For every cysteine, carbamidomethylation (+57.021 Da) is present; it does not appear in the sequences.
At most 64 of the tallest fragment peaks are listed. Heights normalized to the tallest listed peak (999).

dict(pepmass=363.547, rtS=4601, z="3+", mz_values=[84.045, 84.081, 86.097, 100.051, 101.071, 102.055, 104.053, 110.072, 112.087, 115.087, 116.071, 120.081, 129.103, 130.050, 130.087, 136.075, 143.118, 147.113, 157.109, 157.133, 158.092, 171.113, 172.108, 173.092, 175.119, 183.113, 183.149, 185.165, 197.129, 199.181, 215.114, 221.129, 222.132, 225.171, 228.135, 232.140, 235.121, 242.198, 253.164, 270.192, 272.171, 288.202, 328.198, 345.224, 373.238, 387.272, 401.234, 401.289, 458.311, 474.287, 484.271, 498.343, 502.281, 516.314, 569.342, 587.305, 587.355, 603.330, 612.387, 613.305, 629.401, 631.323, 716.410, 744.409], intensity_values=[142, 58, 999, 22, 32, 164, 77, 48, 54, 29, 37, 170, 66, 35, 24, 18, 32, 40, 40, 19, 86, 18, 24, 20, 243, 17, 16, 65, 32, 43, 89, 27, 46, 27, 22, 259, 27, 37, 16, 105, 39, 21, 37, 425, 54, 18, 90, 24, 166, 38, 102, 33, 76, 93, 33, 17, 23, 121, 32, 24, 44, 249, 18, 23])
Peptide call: RLMTEILGR
Match confidence: 99%
Lower-ranked matches: none in contention
Calculated monoisotopic mass: 1087.6172 Da
Explained intensity: 74%
Backbone bonds with an ion: 7 of 8
Precursor neutral mass: 1087.619 Da
Marked peaks:
- 175.119: y1
- 232.140: y2
- 345.224: y3
- 458.311: y4
- 587.355: y5
- 270.192: b2
- 401.234: b3
- 502.281: b4
- 631.323: b5
- 744.409: b6
- 157.109: y1-H2O
- 158.092: y1-NH3
- 215.114: y2-NH3
- 328.198: y3-NH3
- 569.342: y5-H2O
- 253.164: b2-NH3
- 484.271: b4-H2O
- 242.198: a2
- 373.238: a3
- 474.287: a4
- 603.330: a5
- 716.410: a6
- 143.118: internal LG-CO
- 171.113: internal LG
- 84.045: imm(E-H2O)
- 86.097: imm(L/I)
- 102.055: imm(E)
- 104.053: imm(M)
- 112.087: imm(R-NH3)

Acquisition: Origin (species): Homo sapiens. The peptides result from digestion with trypsin. The technique used to fragment the peptides was HCD.